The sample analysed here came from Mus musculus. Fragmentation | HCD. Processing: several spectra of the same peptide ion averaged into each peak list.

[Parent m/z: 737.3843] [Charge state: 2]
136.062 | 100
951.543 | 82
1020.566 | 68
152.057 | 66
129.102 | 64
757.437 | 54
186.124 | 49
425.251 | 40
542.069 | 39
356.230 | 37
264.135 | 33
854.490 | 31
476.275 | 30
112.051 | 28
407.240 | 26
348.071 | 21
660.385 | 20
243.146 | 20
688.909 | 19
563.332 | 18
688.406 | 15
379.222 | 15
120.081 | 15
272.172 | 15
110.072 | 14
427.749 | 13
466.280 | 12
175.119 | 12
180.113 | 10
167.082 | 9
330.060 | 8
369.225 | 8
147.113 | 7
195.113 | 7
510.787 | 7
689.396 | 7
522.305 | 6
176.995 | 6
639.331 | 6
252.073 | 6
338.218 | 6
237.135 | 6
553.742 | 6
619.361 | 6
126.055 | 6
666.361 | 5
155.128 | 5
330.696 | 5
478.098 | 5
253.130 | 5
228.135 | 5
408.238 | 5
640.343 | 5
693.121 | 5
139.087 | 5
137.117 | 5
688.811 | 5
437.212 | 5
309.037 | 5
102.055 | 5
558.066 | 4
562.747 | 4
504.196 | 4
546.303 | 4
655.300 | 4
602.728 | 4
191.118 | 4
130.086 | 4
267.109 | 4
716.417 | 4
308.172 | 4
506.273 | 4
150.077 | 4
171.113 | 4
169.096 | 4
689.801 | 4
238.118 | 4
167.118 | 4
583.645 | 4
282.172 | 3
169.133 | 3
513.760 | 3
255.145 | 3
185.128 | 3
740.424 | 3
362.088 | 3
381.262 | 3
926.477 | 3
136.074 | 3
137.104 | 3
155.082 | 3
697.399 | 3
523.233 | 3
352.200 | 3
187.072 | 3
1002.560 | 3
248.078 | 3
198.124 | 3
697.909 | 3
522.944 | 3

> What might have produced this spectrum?
IGGKS[Phospho]PPPPPPPPR
Certainty: 99%

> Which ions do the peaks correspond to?
internal PP-28	167.118
b2	171.113
y1	175.119
internal GK	186.124
internal PP	195.113
b3	228.135
internal GGK	243.146
y2-17	255.145
y2	272.172
b4-18	338.218
y3-17	352.200
b4	356.230
y3	369.225
y7(2+)	379.222
b9-98(2+)	407.240
b5-98	425.251
y8(2+)	427.749
y4	466.280
y9(2+)	476.275
y10-98(2+)	510.787
b6-98	522.305
b5	523.233
y5-17	546.303
y5	563.332
b7-98	619.361
y6	660.385
b8-98	716.417
y7	757.437
y8	854.490
y9	951.543
y10-98	1020.566

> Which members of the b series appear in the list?
b2, b3, b4 and b5.

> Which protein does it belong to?
Sickle tail protein (Skt, A2AQ25), residues 1045 to 1058.

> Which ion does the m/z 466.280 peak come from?
The identity of the m/z 466.280 peak is y4: the last 4 residues (PPPR), charge 1+.